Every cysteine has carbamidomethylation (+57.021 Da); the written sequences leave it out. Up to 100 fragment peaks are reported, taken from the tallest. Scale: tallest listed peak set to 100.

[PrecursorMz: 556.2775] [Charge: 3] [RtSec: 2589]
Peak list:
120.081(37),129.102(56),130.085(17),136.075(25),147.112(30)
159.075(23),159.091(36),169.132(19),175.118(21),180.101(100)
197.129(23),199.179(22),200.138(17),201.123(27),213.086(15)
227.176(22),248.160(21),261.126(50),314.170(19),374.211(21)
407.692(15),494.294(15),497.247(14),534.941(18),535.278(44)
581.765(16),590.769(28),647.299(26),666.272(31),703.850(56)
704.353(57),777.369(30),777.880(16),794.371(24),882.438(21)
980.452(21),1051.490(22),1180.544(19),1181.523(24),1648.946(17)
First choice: LM[Oxidation]LLEAWKECETK, 99%
Chemical formula: C73H119N17O23S2
Mass error: +0.0 ppm
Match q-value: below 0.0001
Protein match: Pre-mRNA-splicing factor Syf1/CRNKL1-like C-terminal HAT-repeats domain-containing protein (syf-3, A9D4S6)
Taxon: Caenorhabditis elegans
Observed mass: 1665.811 Da
Explained peaks:
| m/z | ion |
|---|---|
| 129.102 | y_1-H2O+ |
| 130.085 | y_1-NH3+ |
| 147.112 | y_1+ |
| 159.091 | immonium W |
| 180.101 | y_3-H2O++ |
| 197.129 | b_2-CH4SO+ |
| 199.179 | int(LL-CO) |
| 227.176 | int(LL) |
| 248.160 | y_2+ |
| 261.126 | b_2+ |
| 314.170 | int(LEA) |
| 374.211 | b_3+ |
| 534.941 | parent-CH4SO+++ |
| 581.765 | y_9-H2O++ |
| 590.769 | y_9++ |
| 647.299 | y_10++ |
| 666.272 | y_5+ |
| 703.850 | y_11++ |
| 704.353 | y_11++ 13C |
| 777.369 | y_12++ |
| 794.371 | y_6+ |
| 980.452 | y_7+ |
| 1051.490 | y_8+ |
| 1180.544 | y_9+ |

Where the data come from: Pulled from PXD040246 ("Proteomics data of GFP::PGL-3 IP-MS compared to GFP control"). Sample organism: Caenorhabditis elegans. The sample: material: embryos; treatment: heat stress (26 °C); extract: GFP-Trap immunoprecipitation. The digest was prepared with trypsin. Measured on Orbitrap Exploris 480 (HCD).